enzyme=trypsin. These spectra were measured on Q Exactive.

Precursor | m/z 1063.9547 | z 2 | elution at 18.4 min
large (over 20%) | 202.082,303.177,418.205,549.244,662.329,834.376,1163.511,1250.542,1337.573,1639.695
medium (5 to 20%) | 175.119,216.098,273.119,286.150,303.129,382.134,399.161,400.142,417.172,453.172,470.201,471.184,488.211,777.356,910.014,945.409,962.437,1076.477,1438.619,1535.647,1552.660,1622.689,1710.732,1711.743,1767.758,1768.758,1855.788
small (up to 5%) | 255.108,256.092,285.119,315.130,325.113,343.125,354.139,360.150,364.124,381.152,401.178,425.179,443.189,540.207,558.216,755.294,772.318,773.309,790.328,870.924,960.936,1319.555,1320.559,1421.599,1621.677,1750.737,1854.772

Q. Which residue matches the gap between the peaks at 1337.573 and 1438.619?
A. The match is threonine (T): gap 101.046, residue mass 101.048.

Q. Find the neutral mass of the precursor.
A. 2125.895 Da, from (m/z − 1.00728) × 2.

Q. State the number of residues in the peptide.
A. The peptide has 21 residues.

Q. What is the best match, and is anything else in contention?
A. SNASGASNTSSSNQGDIMDQR (confidence 0.99)

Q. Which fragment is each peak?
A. y1 175.119, b2 202.082, NT internal 216.098, b3-H2O 255.108, b3-NH3 256.092, b3 273.119, SNT-H2O internal 285.119, y2-NH3 286.150, SNT internal 303.129, y2 303.177, b4-NH3 343.125, b4 360.150, b5-H2O 399.161, b5-NH3 400.142, y3-NH3 401.178, b5 417.172, y3 418.205, b6-H2O 470.201, b6-NH3 471.184, b6 488.211, y4 549.244, b7-NH3 558.216, y5 662.329, b9-H2O 772.318, b9-NH3 773.309, y6 777.356, b9 790.328, y7 834.376, y8-NH3 945.409, y8 962.437, y9 1076.477, y10 1163.511, y11 1250.542, y12-H2O 1319.555, y12-H2O+i 1320.559, y12 1337.573, y13-NH3 1421.599, y13 1438.619, y14-NH3 1535.647, y14 1552.660, y15-H2O 1621.677, y15 1639.695, y16 1710.732, y16+i 1711.743, y17-NH3 1750.737, y17 1767.758, y17+i 1768.758, y18 1854.772, y18+i 1855.788

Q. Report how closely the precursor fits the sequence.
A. m/z calculated: 1063.9538. Resulting error: +0.8 ppm.

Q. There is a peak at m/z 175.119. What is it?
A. At m/z 175.119 the ion is y1, which denotes the last residue (R), charge 1+.

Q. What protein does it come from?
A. Protein HflK (hflK, A0A2T9QDD2), residues 385 to 405; number of other genes with the same peptide: 1.

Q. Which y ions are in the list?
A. y1, y2, y3, y4, y5, y6, y7, y8, y9, y10, y11, y12, y13, y14, y15, y16, y17 and y18.